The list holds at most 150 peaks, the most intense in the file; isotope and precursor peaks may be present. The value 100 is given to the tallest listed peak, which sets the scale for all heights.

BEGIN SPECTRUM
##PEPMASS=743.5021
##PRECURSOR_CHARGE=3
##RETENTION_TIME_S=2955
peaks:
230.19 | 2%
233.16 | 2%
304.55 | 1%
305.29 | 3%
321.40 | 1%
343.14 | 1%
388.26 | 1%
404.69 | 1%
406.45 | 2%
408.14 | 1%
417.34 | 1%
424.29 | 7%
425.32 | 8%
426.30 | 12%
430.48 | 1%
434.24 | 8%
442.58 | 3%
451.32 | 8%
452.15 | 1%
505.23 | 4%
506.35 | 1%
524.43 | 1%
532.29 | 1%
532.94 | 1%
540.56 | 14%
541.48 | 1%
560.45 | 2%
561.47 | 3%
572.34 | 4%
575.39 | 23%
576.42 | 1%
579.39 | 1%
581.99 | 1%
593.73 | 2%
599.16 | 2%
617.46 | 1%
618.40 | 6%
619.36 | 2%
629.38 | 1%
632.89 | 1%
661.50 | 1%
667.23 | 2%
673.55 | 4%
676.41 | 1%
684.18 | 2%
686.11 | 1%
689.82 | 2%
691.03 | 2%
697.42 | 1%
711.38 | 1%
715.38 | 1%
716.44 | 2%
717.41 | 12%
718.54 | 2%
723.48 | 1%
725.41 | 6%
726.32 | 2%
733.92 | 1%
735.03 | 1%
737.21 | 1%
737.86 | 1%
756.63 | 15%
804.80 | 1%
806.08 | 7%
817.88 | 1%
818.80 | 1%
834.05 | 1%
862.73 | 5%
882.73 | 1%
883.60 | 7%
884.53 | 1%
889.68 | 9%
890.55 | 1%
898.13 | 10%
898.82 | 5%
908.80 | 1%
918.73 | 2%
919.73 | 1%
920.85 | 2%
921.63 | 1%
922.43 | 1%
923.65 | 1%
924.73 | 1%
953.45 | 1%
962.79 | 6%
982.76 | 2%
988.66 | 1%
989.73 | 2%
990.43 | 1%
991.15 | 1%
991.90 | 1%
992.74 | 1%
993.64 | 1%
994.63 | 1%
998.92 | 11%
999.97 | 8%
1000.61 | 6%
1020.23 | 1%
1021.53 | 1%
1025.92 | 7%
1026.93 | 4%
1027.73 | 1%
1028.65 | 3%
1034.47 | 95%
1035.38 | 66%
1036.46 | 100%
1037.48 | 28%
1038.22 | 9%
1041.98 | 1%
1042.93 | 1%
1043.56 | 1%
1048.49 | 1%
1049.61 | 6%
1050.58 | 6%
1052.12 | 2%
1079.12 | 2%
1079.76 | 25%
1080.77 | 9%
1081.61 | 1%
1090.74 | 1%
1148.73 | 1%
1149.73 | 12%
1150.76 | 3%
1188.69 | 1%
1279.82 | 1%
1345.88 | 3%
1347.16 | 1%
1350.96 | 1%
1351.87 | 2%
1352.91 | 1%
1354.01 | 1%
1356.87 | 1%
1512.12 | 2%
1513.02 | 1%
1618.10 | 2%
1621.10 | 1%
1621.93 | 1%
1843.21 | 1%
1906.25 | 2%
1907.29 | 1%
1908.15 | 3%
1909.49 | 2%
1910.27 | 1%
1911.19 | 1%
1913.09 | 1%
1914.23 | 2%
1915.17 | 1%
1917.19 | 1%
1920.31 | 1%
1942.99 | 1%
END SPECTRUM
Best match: (+304.21)-EALVK(+304.21)PVK(+304.21)K(+304.21)
ID confidence: confident, 99%
Modified residues: a TMTpro tag on the N-terminus, a TMTpro tag on K5, a TMTpro tag on K8 and a TMTpro tag on K9 | Calculated monoisotopic mass: 2227.4774 Da | Matched intensity: 28% | Bonds covered: 7 of 8 | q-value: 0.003 | Organism: Drosophila melanogaster | Order taken from the database: P6-V7
Labelled peaks: 451.32 is y1, 883.60 is y2, 442.58 is y2++, 1079.76 is y4, 540.56 is y4++, 1512.12 is y5, 756.63 is y5++, 806.08 is y6++, 862.73 is y7++, 898.13 is y8++, 599.16 is y8+++, 434.24 is b1, 505.23 is b2, 618.40 is b3, 717.41 is b4, 1149.73 is b5, 575.39 is b5++, 1345.88 is b7, 673.55 is b7++, 889.68 is b8++, 452.15 is y1 M+1, 506.35 is b2 M+1, 619.36 is b3 M+1, 718.54 is b4 M+1, 884.53 is y2 M+1, 1080.77 is y4 M+1, 1150.76 is b5 M+1, 1513.02 is y5 M+1

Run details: The biological material was derived from Drosophila melanogaster. The study maps proteins in proximity to the receptor tyrosine kinase Alk in the Drosophila larval brain by in vivo proximity labelling with BirA*, TurboID and miniTurbo fused to endogenous Alk via CRISPR/Cas9 knock-in. Biotinylated proteins were enriched on streptavidin and quantified by multiplexed TMTpro LC-MS/MS against control brains. Proteolytic enzyme: trypsin. Mass spectrometer: Orbitrap Fusion Lumos. Fragmentation method: CID. Low-resolution MS/MS; allow 0.5 m/z on fragment masses.